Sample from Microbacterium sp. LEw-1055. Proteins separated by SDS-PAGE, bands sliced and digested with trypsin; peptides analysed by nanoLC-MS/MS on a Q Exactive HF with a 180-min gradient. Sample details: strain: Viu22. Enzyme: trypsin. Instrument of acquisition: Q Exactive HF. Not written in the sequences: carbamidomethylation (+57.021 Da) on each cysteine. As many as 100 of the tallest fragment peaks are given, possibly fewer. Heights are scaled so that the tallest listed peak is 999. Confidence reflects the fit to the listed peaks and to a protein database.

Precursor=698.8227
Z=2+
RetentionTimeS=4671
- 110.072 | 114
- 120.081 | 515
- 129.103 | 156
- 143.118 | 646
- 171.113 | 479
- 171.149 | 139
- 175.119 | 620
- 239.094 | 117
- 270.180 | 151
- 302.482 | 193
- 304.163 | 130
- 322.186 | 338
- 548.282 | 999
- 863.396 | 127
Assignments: imm. F 120.081 | a2 143.118 | b2 171.113 | y1 175.119 | y2 322.186 | y4 548.282 | y7 863.396
Sequence: GLESFAEDPEFR
Confidence in the match: 90%
Mods: none
Formula: C62H89N15O22
Error: +0.1 ppm
Matched intensity: 79%
Observed mass: 1395.631 Da
Stretches of unproven order: G1-L2, E3-F5, A6-D8, P9-E10